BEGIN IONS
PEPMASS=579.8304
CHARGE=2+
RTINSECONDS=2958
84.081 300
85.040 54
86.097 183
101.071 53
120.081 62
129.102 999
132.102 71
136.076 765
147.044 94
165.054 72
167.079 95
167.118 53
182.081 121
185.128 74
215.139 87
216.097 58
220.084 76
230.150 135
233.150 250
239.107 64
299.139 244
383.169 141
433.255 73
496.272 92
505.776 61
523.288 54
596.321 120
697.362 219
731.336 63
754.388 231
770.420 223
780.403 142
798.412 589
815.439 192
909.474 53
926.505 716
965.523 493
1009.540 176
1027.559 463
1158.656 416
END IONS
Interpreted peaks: imm. K-NH3 at 84.081, imm. L/I at 86.097, y1 at 132.102, imm. Y at 136.076, y2-H2O at 215.139, int. TK at 230.150, y2 at 233.150, b3 at 433.255, b8-NH3++ at 505.776, b4 at 596.321, b5 at 697.362, a6 at 770.420, b6-H2O at 780.403, b6 at 798.412, b7-NH3 at 909.474, b7 at 926.505, b8-H2O at 1009.540, b8 at 1027.559, parent at 1158.656
Call: RYIYTTKTL
Confidence: 99%
Modifications: none
Precursor error: +1.5 ppm
Share of listed intensity explained: 60%
Protein's organism: Homo sapiens
Measured neutral mass: 1157.646 Da
Residues the ladder does not order: R1-I3

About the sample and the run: Species sampled: Homo sapiens. Recorded for this sample: extract: MHC class I immunoprecipitated peptides. No protease step here; the peptides were measured undigested. Measurements were performed with orbitrap as the instrument.